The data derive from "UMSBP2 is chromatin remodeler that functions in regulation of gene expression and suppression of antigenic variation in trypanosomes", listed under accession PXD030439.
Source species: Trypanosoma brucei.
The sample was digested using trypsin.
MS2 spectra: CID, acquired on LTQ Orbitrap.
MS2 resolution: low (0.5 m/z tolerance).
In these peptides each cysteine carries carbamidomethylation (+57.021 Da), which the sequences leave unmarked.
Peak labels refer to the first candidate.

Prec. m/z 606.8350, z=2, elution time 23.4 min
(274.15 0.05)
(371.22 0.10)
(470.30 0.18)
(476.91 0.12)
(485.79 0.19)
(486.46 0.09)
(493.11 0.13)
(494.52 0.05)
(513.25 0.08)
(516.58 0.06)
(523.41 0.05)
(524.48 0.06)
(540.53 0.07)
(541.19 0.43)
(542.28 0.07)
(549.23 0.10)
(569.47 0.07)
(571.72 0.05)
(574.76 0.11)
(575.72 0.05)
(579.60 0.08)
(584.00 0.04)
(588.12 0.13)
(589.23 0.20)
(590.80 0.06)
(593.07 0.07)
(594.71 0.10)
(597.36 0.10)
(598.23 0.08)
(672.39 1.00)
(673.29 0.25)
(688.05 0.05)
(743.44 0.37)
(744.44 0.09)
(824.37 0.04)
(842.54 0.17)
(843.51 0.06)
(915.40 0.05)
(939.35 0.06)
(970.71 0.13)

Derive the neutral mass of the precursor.
Neutral mass: 1211.655 Da; formula: (m/z − 1.00728) × 2.

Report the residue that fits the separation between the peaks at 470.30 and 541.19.
The two peaks differ by 70.89; this matches alanine (A), residue mass 71.04.

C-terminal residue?
Arginine, symbol R.

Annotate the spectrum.
274.15 is y2 +VR, 672.39 is y6, 743.44 is y7 +A, 842.54 is y8 +V, 970.71 is y9 +Q, 485.79 is y9++, 371.22 is b3 +LEQ, 470.30 is b4 +V, 541.19 is b5 +A, 476.91 is y9-H2O++, 523.41 is b5-H2O, 513.25 is a5, 542.28 is b5 isotope, 673.29 is y6 isotope, 744.44 is y7 isotope, 843.51 is y8 isotope

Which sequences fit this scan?
LEQVAPVSDVR, probability 0.99

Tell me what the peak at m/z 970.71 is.
m/z 970.71 is y9: the last 9 residues (QVAPVSDVR), charge 1+.